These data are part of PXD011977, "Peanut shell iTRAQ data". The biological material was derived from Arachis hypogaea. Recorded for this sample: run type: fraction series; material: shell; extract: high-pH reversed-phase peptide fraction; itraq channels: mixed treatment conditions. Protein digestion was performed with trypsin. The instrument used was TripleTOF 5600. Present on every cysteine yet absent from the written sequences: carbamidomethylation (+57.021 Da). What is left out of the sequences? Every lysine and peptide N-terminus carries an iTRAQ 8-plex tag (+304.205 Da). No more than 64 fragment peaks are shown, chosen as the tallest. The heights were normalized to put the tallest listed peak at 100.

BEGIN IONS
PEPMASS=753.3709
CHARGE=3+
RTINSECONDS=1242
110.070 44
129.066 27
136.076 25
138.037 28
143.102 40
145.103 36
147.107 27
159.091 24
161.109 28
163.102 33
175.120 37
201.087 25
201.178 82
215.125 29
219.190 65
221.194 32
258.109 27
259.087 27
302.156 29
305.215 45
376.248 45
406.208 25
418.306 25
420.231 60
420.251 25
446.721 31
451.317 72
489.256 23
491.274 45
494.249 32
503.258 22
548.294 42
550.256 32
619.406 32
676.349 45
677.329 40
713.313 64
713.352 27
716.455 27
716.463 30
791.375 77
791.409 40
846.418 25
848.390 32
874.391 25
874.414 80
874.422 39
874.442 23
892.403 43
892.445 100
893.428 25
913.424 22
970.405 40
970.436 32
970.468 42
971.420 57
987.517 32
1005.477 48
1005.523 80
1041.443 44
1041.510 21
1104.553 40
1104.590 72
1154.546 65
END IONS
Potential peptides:
1. N[Deamidated]AGQDTIVLAGAEYGSGSSR, confident
PTMs: deamidation on N1
Calculated mass: 2257.1129 Da
Intensity explained: 36%
Bonds covered: 13 of 19
Peak labels: 136.076 [imm Y]; 175.120 [y1]; 258.109 [internal GAE]; 305.215 [intact tag]; 406.208 [y4]; 491.274 [b2]; 548.294 [b3]; 550.256 [y6]; 676.349 [b4]; 713.313 [y7]; 791.375 [b5]; 874.422 [b6-H2O]; 892.445 [b6]; 970.436 [y10]; 987.517 [b7-H2O]; 1005.523 [b7]; 1041.443 [y11]; 1104.590 [b8]; 1154.546 [y12]